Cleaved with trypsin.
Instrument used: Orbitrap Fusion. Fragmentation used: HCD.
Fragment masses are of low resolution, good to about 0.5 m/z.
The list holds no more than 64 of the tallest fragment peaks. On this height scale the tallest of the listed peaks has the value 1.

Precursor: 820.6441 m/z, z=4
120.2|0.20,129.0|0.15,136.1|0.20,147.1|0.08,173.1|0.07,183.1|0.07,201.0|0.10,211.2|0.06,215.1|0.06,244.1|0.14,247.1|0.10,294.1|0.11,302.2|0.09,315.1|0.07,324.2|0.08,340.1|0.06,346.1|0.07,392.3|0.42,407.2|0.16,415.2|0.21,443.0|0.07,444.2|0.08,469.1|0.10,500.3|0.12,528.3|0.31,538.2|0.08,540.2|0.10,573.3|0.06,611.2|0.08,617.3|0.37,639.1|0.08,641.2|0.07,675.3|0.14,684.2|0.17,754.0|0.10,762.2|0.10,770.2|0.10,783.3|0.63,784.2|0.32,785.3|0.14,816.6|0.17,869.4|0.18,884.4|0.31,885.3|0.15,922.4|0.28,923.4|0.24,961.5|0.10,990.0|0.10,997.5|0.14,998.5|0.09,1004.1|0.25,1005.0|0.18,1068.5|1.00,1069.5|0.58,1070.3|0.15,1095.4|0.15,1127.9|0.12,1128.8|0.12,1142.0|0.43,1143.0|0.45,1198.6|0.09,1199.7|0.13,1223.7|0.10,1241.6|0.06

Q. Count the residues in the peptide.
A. It contains 29 residues.

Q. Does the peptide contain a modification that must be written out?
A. No modifications to list.

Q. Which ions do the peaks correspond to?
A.
y1 +K 147.1
y2 +P 244.1
y3 +A 315.1
y4 +E 444.2
y5 +E 573.3
y7 +PL 783.3
y7++ 392.3
y8 +T 884.4
y8++ 443.0
y9 +L 997.5
b2 +VD 215.1
b4 +AE 415.2
b6 +SH 639.1
b7 +M 770.2
b8 +V 869.4
b12++ 617.3
b17++ 922.4
b18++ +Y 1004.1
b19++ +E 1068.5
b20++ +F 1142.0
b21++ +L 1198.6
y1-H2O 129.0
a6 611.2
imm F 120.2
imm Y 136.1
y7 isotope 784.2
y8 isotope 885.3
y9 isotope 998.5

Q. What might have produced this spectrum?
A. VDAESHMVGSYGPRVEEYEFLTPLEEAPK
Reliability: 99%

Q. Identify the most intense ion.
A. mz=1068.5; ion=b19++; description=the first 19 residues (VDAESHMVGSYGPRVEEYE), charge 2+